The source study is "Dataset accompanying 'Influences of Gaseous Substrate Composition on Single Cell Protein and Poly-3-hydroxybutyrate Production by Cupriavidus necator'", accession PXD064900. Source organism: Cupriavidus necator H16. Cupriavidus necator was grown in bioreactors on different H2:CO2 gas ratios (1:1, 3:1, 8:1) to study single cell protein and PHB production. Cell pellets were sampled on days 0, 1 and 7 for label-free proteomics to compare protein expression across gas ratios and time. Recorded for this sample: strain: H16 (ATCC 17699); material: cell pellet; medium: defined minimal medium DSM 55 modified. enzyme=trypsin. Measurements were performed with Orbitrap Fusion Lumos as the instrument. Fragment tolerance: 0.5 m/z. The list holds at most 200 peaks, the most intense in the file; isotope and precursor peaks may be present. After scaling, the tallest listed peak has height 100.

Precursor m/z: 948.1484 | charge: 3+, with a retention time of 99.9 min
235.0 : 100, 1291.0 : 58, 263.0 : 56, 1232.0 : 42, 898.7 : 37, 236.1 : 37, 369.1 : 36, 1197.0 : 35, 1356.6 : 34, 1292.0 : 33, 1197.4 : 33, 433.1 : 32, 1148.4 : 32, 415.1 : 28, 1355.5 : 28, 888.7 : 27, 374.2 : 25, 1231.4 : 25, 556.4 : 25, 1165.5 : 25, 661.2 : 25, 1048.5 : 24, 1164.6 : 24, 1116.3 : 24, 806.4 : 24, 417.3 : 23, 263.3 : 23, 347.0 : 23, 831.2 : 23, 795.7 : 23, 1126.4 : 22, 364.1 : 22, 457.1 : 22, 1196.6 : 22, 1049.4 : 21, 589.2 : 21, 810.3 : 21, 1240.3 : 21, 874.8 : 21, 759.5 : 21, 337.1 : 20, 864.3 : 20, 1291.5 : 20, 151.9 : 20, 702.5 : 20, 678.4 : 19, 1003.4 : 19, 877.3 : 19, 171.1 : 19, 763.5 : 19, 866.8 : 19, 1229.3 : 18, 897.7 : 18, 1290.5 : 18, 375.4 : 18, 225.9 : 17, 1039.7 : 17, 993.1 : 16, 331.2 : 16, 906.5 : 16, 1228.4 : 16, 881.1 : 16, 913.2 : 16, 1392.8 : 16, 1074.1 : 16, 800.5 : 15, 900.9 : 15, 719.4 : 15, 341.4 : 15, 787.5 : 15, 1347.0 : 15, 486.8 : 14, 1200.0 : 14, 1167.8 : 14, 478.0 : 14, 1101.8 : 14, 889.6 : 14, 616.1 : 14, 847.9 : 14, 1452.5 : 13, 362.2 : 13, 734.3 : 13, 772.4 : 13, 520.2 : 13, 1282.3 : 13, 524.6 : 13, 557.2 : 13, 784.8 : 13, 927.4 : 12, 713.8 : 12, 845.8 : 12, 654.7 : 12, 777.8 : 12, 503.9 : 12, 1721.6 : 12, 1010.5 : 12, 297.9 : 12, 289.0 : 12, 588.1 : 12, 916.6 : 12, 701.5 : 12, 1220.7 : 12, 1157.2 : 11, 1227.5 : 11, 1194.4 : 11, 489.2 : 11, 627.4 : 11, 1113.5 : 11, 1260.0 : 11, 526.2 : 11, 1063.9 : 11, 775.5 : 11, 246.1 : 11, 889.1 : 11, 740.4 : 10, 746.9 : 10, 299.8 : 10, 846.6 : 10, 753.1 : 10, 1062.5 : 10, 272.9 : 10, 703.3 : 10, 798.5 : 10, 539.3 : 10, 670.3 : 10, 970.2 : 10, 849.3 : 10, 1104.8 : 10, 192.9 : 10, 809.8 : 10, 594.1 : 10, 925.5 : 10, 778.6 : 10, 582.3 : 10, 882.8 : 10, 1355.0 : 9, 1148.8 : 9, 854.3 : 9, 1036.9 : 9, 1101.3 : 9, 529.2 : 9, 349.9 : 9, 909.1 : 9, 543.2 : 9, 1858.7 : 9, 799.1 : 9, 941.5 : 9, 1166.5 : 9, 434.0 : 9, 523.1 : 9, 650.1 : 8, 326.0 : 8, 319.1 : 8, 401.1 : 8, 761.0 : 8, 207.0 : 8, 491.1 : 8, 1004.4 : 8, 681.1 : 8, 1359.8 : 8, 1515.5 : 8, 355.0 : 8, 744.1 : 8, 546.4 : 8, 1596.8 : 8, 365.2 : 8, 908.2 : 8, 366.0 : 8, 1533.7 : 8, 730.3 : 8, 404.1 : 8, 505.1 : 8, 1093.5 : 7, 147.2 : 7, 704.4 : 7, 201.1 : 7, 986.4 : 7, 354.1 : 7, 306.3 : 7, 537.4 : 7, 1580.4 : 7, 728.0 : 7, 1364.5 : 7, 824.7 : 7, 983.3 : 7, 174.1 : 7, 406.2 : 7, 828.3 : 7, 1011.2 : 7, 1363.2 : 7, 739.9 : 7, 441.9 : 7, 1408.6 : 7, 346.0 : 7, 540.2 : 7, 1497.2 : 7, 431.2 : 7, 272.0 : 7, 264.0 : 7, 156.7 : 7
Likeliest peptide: YVTSPSIAGNKQGAIQTM[Oxidation]DYLVDQVK - 0.90
Modifications: oxidation on M18; Molecular formula: C124H200N32O42S; Calculated mass: 2841.4219 Da; Matched intensity: 19%; Backbone bonds with an ion: 13 of 25; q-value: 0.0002; Order not fixed by the main ion series: Y1-V2, S6-Q12, G13-I15, M18-D19, Y20-L21, V25-K26
Fragment matches:
- 235.0: a2
- 246.1: y2
- 263.0: b2
- 346.0: b3-18
- 364.1: b3
- 365.2: b3 iso1
- 374.2: y3
- 433.1: b4-18 or y7^2
- 489.2: y4
- 588.1: y5
- 730.3: b7-18
- 744.1: b15^2
- 864.3: y7
- 1126.4: y9
- 1148.4: y21^2
- 1197.0: y22^2
- 1227.5: y10
- 1240.3: y23^2
- 1291.0: y24^2
- 1355.5: y11
- 1356.6: b14-18
- 1596.8: y14